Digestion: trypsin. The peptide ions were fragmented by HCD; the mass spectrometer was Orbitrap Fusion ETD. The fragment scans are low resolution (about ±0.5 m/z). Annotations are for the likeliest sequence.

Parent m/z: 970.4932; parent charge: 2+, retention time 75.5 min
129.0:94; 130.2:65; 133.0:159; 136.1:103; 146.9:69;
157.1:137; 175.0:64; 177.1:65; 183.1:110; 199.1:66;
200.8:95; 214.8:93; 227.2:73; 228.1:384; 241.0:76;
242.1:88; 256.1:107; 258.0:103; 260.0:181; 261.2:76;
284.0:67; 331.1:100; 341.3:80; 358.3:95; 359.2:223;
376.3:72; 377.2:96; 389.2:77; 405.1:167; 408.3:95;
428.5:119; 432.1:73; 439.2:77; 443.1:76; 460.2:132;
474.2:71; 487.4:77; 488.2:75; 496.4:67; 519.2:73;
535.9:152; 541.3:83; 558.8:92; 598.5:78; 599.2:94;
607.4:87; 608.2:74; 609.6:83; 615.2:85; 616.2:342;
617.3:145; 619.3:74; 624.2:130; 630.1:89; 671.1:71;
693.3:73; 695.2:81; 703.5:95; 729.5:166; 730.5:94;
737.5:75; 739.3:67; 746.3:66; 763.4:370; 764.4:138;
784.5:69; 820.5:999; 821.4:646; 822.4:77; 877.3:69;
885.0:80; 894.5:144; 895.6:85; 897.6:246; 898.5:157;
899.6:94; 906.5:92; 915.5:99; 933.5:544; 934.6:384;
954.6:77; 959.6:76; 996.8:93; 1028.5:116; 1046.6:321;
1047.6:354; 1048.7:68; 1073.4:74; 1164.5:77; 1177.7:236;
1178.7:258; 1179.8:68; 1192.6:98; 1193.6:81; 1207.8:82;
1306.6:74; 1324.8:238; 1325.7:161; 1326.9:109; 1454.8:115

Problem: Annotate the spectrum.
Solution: 175.0 y1 | 496.4 y4 | 624.2 y6 | 820.5 y8 | 933.5 y9 | 1046.6 y10 | 1177.7 y11 | 1324.8 y12 | 157.1 b1 | 228.1 b2 | 359.2 b3 | 487.4 b4 | 616.2 b5 | 763.4 b6 | 894.5 b7 | 607.4 y6-NH3 | 915.5 y9-H2O | 1306.6 y12-H2O | 599.2 b5-NH3 | 746.3 b6-NH3 | 877.3 b7-NH3 | 617.3 b5 iso1 | 764.4 b6 iso1 | 821.4 y8 iso1 | 895.6 b7 iso1 | 934.6 y9 iso1 | 1325.7 y12 iso1

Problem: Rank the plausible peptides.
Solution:
* (+43.01)-LAMQEFMILPVGASSFR, probability 0.85
* none of these, probability 0.15

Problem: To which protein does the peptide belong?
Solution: Alpha-enolase (Eno1, P17182), residues 163 to 179 (not unique: other genes encoding it, 1).

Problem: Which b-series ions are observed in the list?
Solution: b1, b2, b3, b4, b5, b6 and b7.

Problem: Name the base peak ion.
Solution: The signal at m/z 820.5 corresponds to y8, namely the last 8 residues (PVGASSFR), charge 1+.

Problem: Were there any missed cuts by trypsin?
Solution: Zero.